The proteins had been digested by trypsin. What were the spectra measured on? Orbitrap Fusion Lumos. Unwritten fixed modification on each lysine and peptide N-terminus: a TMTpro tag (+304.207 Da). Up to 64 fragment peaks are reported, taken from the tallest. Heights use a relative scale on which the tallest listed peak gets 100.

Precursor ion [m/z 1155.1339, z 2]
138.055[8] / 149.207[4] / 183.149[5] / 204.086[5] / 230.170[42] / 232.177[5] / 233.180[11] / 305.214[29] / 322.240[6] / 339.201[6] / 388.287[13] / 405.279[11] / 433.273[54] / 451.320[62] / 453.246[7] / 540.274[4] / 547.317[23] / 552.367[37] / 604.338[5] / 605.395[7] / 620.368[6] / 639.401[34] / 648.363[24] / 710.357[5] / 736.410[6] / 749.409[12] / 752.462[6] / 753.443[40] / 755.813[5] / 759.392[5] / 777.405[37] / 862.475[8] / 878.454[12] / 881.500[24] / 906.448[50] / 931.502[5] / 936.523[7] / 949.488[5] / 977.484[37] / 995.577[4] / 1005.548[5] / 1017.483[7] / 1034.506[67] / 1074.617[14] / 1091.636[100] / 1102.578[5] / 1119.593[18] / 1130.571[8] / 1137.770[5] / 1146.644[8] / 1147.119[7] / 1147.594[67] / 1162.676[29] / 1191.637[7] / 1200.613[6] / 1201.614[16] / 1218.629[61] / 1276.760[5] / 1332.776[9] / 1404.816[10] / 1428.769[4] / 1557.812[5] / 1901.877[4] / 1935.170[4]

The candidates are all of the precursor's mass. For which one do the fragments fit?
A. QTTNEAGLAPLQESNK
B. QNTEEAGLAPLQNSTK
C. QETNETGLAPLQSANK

Candidate B. Number of matched b and y ions: 6 for A, 18 for B and 4 for C.

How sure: near certain, 99%
Ions assigned: y1+ +K (451.320) | y2+ +T (552.367) | y3+ +S (639.401) | y4+ +N (753.443) | y5+ +Q (881.500) | y7+ +PL (1091.636) | y8+ +A (1162.676) | y10+ +GL (1332.776) | b1+ +Q (433.273) | b2+ +N (547.317) | b3+ +T (648.363) | b4+ +E (777.405) | b5+ +E (906.448) | b6+ +A (977.484) | b7+ +G (1034.506) | b8+ +L (1147.594) | b9+ +A (1218.629) | b11+ +PL (1428.769) | y4-NH3+ (736.410) | y7-NH3+ (1074.617) | b4-H2O+ (759.392) | b7-NH3+ (1017.483) | b8-NH3+ (1130.571) | b9-H2O+ (1200.613) | a1+ (405.279) | a3+ (620.368) | a4+ (749.409) | a5+ (878.454) | a6+ (949.488) | a8+ (1119.593) | internal PLQ (339.201) | internal PLQN (453.246) | internal PLQNS (540.274) | cleaved tag (305.214)